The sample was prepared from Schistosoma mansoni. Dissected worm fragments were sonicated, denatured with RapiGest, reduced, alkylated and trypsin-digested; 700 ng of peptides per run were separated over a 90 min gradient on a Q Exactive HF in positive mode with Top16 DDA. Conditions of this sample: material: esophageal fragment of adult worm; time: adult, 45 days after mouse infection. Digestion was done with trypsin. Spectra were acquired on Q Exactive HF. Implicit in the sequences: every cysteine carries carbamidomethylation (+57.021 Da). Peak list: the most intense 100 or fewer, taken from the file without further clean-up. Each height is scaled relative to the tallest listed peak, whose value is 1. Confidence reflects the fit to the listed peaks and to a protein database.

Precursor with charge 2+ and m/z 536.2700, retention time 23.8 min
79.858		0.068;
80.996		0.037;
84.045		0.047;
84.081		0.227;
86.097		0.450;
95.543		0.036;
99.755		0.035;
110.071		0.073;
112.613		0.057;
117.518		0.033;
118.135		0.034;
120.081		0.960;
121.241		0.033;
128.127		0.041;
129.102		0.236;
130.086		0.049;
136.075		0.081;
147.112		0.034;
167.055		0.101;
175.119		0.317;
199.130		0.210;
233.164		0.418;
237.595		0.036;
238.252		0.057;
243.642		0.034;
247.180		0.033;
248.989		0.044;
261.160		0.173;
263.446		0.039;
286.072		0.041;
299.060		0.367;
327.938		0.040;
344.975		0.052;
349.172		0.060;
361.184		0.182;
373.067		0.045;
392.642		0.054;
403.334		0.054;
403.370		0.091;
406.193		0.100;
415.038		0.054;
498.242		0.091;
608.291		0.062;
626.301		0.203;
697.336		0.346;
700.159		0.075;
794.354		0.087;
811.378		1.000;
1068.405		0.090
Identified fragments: y1+ +R at 175.119; y3+ +AD at 361.184; y4+ +H at 498.242; y5+ +Q at 626.301; y6+ +A at 697.336; y6++ at 349.172; y7+ +N at 811.378; y7++ at 406.193; b2+ +FL at 261.160; y5-H2O+ at 608.291; y7-NH3+ at 794.354; a2+ at 233.164; Imm-Q-NH3 at 84.045; Imm-L/I at 86.097; Imm-H at 110.071; Imm-F at 120.081
Match: FLNAQHADR
Estimated probability: 99%
Elemental formula: C46H70N16O14; Intensity explained: 64%; Bond coverage: 6 of 8; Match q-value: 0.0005